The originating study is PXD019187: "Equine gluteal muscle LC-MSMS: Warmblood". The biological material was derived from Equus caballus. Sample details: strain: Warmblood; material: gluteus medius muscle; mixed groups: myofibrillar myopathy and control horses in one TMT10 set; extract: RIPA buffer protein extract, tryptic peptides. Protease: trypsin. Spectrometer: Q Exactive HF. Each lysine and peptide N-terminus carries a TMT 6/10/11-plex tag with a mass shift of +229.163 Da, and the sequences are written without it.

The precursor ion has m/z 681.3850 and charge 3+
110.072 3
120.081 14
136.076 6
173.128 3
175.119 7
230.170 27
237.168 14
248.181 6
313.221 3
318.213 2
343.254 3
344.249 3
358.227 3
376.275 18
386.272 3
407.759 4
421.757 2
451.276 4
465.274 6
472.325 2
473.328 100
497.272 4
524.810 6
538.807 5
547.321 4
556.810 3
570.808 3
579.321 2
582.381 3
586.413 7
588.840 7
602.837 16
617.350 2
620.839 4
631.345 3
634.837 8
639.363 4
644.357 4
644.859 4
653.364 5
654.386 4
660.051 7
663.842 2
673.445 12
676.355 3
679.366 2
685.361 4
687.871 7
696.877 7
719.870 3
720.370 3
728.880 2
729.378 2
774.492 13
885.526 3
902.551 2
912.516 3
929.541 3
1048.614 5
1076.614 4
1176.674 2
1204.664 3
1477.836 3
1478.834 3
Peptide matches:
* RPM[Oxidation]LYSFQTSLPK: 99%
Molecular formula: C88[13C]8H154N20[15N]2O24S | Calculated monoisotopic mass: 2041.1436 Da | Share of listed intensity explained: 62% | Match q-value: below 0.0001 | Protein match: Carnitine O-palmitoyltransferase 1, muscle isoform (CPT1B, F6S972) | Residues: 284-296
Identified fragments:
m/z 120.081: imm(F)
m/z 136.076: imm(Y)
m/z 230.170: tag ion
m/z 237.168: y2++
m/z 376.275: y1
m/z 386.272: b1
m/z 473.328: y2
m/z 497.272: b6++
m/z 570.808: b7++
m/z 586.413: y3
m/z 634.837: b8++
m/z 660.051: precursor-CH4SO+++
m/z 673.445: y4
m/z 676.355: b9-H2O++
m/z 685.361: b9++
m/z 719.870: b10-H2O++
m/z 720.370: b10-NH3++
m/z 728.880: b10++
m/z 729.378: b10++ isotope
m/z 774.492: y5
m/z 885.526: y6-NH3
m/z 902.551: y6
m/z 929.541: b6-CH4SO
m/z 1076.614: b7-CH4SO
m/z 1204.664: b8-CH4SO